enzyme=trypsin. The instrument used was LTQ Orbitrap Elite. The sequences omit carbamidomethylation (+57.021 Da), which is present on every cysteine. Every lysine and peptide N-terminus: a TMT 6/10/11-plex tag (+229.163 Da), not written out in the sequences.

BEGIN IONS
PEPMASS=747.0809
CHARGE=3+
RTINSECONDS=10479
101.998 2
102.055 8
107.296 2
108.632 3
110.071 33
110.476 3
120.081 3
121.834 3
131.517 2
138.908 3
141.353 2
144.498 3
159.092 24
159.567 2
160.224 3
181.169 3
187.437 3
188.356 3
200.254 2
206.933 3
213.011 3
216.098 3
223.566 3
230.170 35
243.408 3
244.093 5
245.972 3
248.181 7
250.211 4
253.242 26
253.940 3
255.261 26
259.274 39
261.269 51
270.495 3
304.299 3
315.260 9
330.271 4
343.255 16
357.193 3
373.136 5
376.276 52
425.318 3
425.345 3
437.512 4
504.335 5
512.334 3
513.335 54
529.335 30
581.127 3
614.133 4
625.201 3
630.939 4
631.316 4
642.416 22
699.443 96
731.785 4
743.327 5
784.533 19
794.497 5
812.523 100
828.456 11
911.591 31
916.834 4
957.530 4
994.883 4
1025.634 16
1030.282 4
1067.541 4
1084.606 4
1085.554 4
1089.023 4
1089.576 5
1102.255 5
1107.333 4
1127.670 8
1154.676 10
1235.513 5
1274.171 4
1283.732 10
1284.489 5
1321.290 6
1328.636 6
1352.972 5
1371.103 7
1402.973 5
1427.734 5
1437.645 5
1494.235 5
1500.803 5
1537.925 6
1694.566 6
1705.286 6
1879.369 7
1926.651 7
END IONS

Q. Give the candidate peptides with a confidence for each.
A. IWLGLVNEEQEWHK (very high, 99%)

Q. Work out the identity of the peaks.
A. 812.52 b5; 699.44 b4; 513.34 y2; 376.28 y1; 230.17 cleaved tag; 110.07 imm. H; 911.59 b6; 529.34 b2; 159.09 imm. W; 642.42 b3; 784.53 a5; 1025.63 b7; 343.26 b1; 828.46 y4; 1154.68 b8; 315.26 a1; 102.06 imm. E; 1328.64 y8; 373.14 internal NEE; 244.09 internal NE; 1067.54 y6-H2O; 1085.55 y6; 357.19 internal WLG; 216.10 internal NE-CO

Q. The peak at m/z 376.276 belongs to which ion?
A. The peak at m/z 376.276 is assigned to y1, which represents the last residue (K), charge 1+.

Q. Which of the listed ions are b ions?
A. b1, b2, b3, b4, b5, b6, b7 and b8.

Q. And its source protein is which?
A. C2 domain-containing protein (MGAL_10B067015, A0A8B6FZ76), residues 241 to 254 (other genes whose proteins hold it: 2).

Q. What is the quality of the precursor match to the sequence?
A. Taking 747.0807 as the calculated m/z, the error equals +0.3 ppm.